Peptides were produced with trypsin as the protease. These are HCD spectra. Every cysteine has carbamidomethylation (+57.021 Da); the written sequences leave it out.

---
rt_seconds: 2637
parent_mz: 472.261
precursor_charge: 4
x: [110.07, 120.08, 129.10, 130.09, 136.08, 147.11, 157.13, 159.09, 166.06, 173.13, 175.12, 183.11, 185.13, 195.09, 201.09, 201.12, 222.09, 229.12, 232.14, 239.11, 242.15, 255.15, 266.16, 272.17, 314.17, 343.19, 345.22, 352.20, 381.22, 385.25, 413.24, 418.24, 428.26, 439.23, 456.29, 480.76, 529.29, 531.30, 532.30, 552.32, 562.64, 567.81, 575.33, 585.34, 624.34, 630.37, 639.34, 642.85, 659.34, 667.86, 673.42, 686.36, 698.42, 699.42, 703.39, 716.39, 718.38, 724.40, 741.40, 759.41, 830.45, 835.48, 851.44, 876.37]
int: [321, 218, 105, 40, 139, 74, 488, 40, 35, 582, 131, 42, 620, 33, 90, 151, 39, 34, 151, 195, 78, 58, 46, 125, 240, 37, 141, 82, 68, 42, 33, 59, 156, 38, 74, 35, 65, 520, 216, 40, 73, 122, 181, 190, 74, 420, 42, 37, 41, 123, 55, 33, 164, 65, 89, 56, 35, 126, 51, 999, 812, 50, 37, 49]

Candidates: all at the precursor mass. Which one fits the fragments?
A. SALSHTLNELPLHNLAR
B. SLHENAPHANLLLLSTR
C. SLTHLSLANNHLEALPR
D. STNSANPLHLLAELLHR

It is C, SLTHLSLANNHLEALPR.

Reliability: almost certain
Labelled peaks: {"110.07": "Imm-H", "173.13": "a2", "175.12": "y1", "183.11": "b2-H2O", "201.12": "b2", "255.15": "y2-NH3", "272.17": "y2", "314.17": "int. LEA", "352.20": "int. LTH", "385.25": "y3", "418.24": "y7^2", "439.23": "b4", "456.29": "y4", "552.32": "b5", "562.64": "y15^3", "567.81": "y10^2", "585.34": "y5", "624.34": "y11^2", "639.34": "b6", "642.85": "b12-NH3^2", "659.34": "y12-NH3^2", "667.86": "y12^2", "698.42": "y6", "724.40": "y13^2", "835.48": "y7"}